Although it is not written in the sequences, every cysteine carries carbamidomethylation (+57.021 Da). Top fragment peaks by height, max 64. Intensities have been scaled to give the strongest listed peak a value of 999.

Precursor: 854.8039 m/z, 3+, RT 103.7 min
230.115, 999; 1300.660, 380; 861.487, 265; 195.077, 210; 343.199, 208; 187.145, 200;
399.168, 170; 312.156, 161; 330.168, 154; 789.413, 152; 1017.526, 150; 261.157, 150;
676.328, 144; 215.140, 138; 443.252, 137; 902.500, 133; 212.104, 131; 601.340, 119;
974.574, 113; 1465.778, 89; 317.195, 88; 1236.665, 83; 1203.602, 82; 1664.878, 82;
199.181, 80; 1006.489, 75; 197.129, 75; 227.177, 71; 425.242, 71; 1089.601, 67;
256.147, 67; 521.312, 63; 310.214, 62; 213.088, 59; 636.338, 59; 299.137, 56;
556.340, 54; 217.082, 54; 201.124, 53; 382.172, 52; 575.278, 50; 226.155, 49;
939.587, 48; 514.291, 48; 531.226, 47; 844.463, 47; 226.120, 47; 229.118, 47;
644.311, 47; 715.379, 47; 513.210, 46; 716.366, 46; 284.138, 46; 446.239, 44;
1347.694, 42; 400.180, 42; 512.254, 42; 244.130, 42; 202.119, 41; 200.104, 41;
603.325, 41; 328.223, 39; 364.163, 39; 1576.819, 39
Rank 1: TQILDTLLAQTQFDLPKDFINK (0.99)
Modified residues: none | Chemical formula: C117H188N28O36 | Precursor mass error: +6.1 ppm | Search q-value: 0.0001 | Protein: Trigger factor (tig, Q1PW16) | Protein positions: 294-315
Fragment assignments: 261.157 = y2 +NK, 521.312 = y4 +FI, 636.338 = y5 +D, 861.487 = y7 +PK, 974.574 = y8 +L, 1089.601 = y9 +D, 1236.665 = y10 +F, 1465.778 = y12 +TQ, 1664.878 = y14 +AQ, 230.115 = b2 +TQ, 343.199 = b3 +I, 244.130 = y2-NH3, 844.463 = y7-NH3, 1347.694 = y11-NH3, 1576.819 = y13-NH3, 212.104 = b2-H2O, 213.088 = b2-NH3, 202.119 = a2, 310.214 = TLL-H2O internal, 312.156 = LDT-H2O internal, 328.223 = TLL internal, 330.168 = LDT internal, 443.252 = ILDT internal, 601.340 = PKDFI internal, 715.379 = PKDFIN internal

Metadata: Organisms in this study: Candidatus Kuenenia stuttgartensis and Candidatus Brocadia sapporoensis. The protein sample was treated with trypsin for digestion. The instrument in this experiment was Q Exactive; ions were fragmented by HCD.